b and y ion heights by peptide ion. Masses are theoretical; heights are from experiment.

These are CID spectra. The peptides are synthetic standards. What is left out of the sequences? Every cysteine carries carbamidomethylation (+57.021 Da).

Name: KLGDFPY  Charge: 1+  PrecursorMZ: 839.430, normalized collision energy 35
279.1339 = 20% y2; 299.2078 = 9% b3; 414.2347 = 33% b4; 426.2024 = 13% y3;
561.3031 = 100% b5; 658.3559 = 8% b6; 711.3348 = 15% y6

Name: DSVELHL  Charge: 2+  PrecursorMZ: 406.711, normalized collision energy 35
132.1019 = 6% y1; 203.0663 = 30% b2; 256.1474 = 20% y4^2; 269.1608 = 9% y2;
302.1347 = 9% b3; 305.6816 = 15% y5^2; 341.1638 = 10% b6^2; 349.1976 = 9% y6^2;
382.2449 = 26% y3; 431.1772 = 8% b4; 511.2875 = 100% y4; 544.2613 = 14% b5;
610.3559 = 75% y5; 681.3203 = 9% b6

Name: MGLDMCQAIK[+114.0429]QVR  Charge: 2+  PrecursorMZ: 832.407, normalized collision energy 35
274.1874 = 6% y2; 302.1533 = 2% b3; 402.2459 = 35% y3; 414.7561 = 1% y6^2;
417.1802 = 15% b4; 548.2207 = 8% b5; 558.8008 = 7% y8^2; 624.3210 = 11% y9^2;
631.7881 = 3% b10^2; 644.3839 = 100% y4; 681.8345 = 21% y10^2; 708.2513 = 7% b6;
738.3765 = 12% y11^2; 745.3516 = 1% b12^2; 757.4679 = 39% y5; 766.8872 = 17% y12^2;
828.5050 = 5% y6; 907.3470 = 13% b8; 956.5636 = 31% y7; 1020.4311 = 23% b9;
1116.5942 = 37% y8; 1247.6348 = 17% y9; 1262.5690 = 21% b10; 1362.6616 = 5% y10;
1390.6276 = 6% b11; 1489.6960 = 19% b12

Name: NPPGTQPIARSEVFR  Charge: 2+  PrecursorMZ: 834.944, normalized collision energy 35
309.1557 = 2% b3; 322.1874 = 6% y2; 366.1772 = 3% b4; 421.2558 = 38% y3;
432.7379 = 7% y7^2; 489.2800 = 2% y8^2; 516.7829 = 1% b10^2; 537.8063 = 8% y9^2;
550.2984 = 2% y4; 560.2989 = 4% b11^2; 595.2834 = 7% b6; 601.8356 = 9% y10^2;
637.3304 = 17% y5; 652.3595 = 4% y11^2; 674.3544 = 2% b13^2; 680.8702 = 3% y12^2;
692.3362 = 2% b7; 729.3966 = 100% y13^2; 747.8886 = 29% b14^2; 777.9230 = 78% y14^2;
793.4315 = 8% y6; 805.4203 = 12% b8; 864.4686 = 3% y7; 876.4574 = 3% b9;
977.5527 = 2% y8; 1032.5585 = 9% b10; 1074.6055 = 11% y9; 1119.5906 = 2% b11;
1202.6641 = 2% y10; 1248.6332 = 37% b12; 1347.7015 = 4% b13; 1360.7332 = 10% y12;
1457.7859 = 7% y13; 1494.7699 = 23% b14

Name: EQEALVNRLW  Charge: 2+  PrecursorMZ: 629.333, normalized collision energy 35
205.0972 = 48% y1; 258.1085 = 17% b2; 318.1812 = 30% y2; 344.2005 = 1% y5^2;
387.1510 = 4% b3; 400.7425 = 1% y6^2; 436.2610 = 2% y7^2; 458.1881 = 4% b4;
470.7460 = 12% b8^2; 474.2823 = 21% y3; 500.7823 = 7% y8^2; 527.2880 = 43% b9^2;
564.8116 = 6% y9^2; 571.2722 = 21% b5; 588.3253 = 74% y4; 670.3406 = 14% b6;
687.3937 = 76% y5; 784.3835 = 11% b7; 800.4777 = 27% y6; 871.5148 = 13% y7;
940.4847 = 35% b8; 1000.5574 = 85% y8; 1053.5687 = 100% b9; 1128.6160 = 2% y9

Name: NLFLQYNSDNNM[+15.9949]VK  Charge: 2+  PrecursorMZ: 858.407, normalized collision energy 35
375.2027 = 62% b3; 393.2166 = 6% y3; 469.2058 = 2% y8^2; 488.2867 = 24% b4;
507.2596 = 11% y4; 614.7668 = 3% y10^2; 616.3453 = 24% b5; 621.3025 = 14% y5;
671.3088 = 6% y11^2; 736.3294 = 40% y6; 744.8430 = 62% y12^2; 779.4086 = 41% b6;
801.3851 = 8% y13^2; 823.3615 = 49% y7; 893.4516 = 13% b7; 937.4044 = 76% y8;
980.4836 = 7% b8; 1095.5105 = 9% b9; 1100.4677 = 100% y9; 1209.5535 = 7% b10;
1228.5262 = 66% y10; 1323.5964 = 5% b11; 1341.6104 = 45% y11; 1470.6318 = 7% b12;
1488.6787 = 9% y12; 1569.7002 = 9% b13

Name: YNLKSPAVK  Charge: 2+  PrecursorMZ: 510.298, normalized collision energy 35
147.1128 = 2% y1; 246.1812 = 3% y2; 278.1135 = 3% b2; 315.2027 = 3% y6^2;
317.2183 = 2% y3; 371.7447 = 2% y7^2; 414.2711 = 18% y4; 428.7662 = 35% y8^2;
437.2451 = 1% b8^2; 501.3031 = 100% y5; 519.2925 = 39% b4; 606.3246 = 8% b5;
629.3981 = 3% y6; 774.4145 = 3% b7; 856.5251 = 4% y8; 873.4828 = 17% b8

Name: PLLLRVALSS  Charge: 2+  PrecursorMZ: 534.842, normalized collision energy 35
193.0819 = 15% y2; 211.1441 = 28% b2; 297.2103 = 4% b5^2; 306.1660 = 10% y3;
316.6899 = 1% y6^2; 324.2282 = 18% b3; 346.7445 = 5% b6^2; 377.2031 = 4% y4;
382.2631 = 35% b7^2; 429.7740 = 2% y8^2; 437.3122 = 7% b4; 438.8051 = 61% b8^2;
476.2715 = 8% y5; 482.3211 = 100% b9^2; 486.3160 = 6% y9^2; 593.4133 = 20% b5;
632.3726 = 21% y6; 692.4818 = 16% b6; 745.4567 = 35% y7; 763.5189 = 76% b7;
858.5407 = 89% y8; 876.6029 = 78% b8; 963.6349 = 8% b9; 971.6248 = 10% y9

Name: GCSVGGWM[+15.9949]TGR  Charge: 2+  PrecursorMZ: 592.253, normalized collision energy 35
175.1190 = 1% y1; 218.0594 = 8% b2; 232.1404 = 3% y2; 305.0914 = 5% b3;
333.1881 = 10% y3; 390.6765 = 1% y7^2; 404.1598 = 8% b4; 440.2107 = 3% y8^2;
461.1813 = 4% b5; 480.2235 = 15% y4; 483.7267 = 12% y9^2; 518.2028 = 3% b6;
563.7421 = 6% y10^2; 666.3028 = 10% y5; 704.2820 = 7% b7; 723.3243 = 25% y6;
780.3458 = 100% y7; 851.3174 = 7% b8; 879.4141 = 22% y8; 952.3652 = 3% b9;
966.4462 = 28% y9; 1009.3866 = 2% b10

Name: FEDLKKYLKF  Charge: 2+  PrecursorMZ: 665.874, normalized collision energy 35
277.1183 = 6% b2; 294.1812 = 7% y2; 349.7154 = 2% y5^2; 392.1452 = 15% b3;
407.2653 = 2% y3; 462.7449 = 1% b7^2; 470.3049 = 4% y7^2; 505.2293 = 5% b4;
519.2869 = 7% b8^2; 527.8184 = 20% y8^2; 570.3286 = 6% y4; 583.3344 = 100% b9^2;
592.3397 = 20% y9^2; 633.3243 = 3% b5; 698.4236 = 9% y5; 761.4192 = 5% b6;
826.5186 = 5% y6; 924.4825 = 4% b7; 939.6026 = 6% y7; 1037.5667 = 20% b8;
1054.6295 = 5% y8